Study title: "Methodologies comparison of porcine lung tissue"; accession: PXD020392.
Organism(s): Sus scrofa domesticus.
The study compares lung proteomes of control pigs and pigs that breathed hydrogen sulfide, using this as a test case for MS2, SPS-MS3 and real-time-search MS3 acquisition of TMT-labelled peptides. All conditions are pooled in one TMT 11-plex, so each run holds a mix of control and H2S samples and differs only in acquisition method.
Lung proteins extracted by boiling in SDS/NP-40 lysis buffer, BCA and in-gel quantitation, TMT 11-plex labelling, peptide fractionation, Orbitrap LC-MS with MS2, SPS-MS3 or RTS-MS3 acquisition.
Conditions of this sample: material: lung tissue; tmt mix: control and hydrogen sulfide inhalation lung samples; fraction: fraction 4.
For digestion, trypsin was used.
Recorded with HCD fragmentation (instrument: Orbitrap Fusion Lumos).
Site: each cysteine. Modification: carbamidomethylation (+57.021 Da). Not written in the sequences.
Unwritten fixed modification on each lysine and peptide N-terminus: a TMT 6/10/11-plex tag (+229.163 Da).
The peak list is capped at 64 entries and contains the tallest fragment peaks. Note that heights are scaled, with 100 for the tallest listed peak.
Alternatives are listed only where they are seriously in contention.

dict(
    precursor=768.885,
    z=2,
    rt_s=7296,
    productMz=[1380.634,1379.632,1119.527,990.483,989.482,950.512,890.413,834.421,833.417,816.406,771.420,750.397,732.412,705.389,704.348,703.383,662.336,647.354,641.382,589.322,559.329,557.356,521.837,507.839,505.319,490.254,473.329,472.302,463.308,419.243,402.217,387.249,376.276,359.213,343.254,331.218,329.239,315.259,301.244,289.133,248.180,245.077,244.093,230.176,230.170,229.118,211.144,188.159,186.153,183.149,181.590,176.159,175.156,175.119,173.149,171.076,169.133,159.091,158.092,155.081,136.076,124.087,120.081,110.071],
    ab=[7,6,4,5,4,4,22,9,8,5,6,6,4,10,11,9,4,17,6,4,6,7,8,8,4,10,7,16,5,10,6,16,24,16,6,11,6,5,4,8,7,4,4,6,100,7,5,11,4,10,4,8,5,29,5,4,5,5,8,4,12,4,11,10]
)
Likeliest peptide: EMVDADVELMR (very high, 99%)
Mods: only the fixed ones | Bond coverage: 8 of 10 | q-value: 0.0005
Ion assignments: 175.119 = y1 | 419.243 = y3 | 647.354 = y5 | 833.417 = y7 | 359.213 = b1 | 490.254 = b2 | 589.322 = b3 | 704.348 = b4 | 890.413 = b6 | 989.482 = b7 | 158.092 = y1-17 | 289.133 = y2-17 | 402.217 = y3-17 | 331.218 = a1 | 230.170 = cleaved tag | 990.483 = b7 13C